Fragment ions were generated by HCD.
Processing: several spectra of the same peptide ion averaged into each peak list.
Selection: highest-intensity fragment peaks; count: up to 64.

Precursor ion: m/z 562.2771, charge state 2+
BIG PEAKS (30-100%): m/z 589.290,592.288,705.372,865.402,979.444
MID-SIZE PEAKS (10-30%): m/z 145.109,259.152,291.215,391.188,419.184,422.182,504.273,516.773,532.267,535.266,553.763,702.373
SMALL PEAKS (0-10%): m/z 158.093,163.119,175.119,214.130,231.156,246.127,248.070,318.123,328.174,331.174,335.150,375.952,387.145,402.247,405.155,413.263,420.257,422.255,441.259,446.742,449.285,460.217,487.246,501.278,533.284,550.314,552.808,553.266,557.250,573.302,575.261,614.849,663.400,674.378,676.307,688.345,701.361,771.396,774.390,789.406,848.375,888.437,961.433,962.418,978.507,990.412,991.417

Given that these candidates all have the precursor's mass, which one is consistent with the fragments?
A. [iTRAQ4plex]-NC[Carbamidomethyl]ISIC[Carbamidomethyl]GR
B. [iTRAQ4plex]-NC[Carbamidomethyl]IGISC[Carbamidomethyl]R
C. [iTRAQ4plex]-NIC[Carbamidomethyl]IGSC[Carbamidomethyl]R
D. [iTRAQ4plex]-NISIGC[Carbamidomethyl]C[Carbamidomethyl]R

[iTRAQ4plex]-NC[Carbamidomethyl]IGISC[Carbamidomethyl]R, listed as B.

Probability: 99%
Assignments: 175.12 is y1, 335.15 is y2, 422.18 is y3, 535.27 is y4, 592.29 is y5, 705.37 is y6, 865.40 is y7, 259.15 is b1, 419.18 is b2, 532.27 is b3, 589.29 is b4, 702.37 is b5, 789.41 is b6, 158.09 is y1-NH3, 318.12 is y2-NH3, 405.16 is y3-NH3, 575.26 is y5-NH3, 688.35 is y6-NH3, 848.38 is y7-NH3, 771.40 is b6-H2O, 231.16 is a1, 391.19 is a2, 504.27 is a3, 674.38 is a5, 553.76 is precursor-NH3++, 248.07 is int SC[Carbamidomethyl], 145.11 is intact tag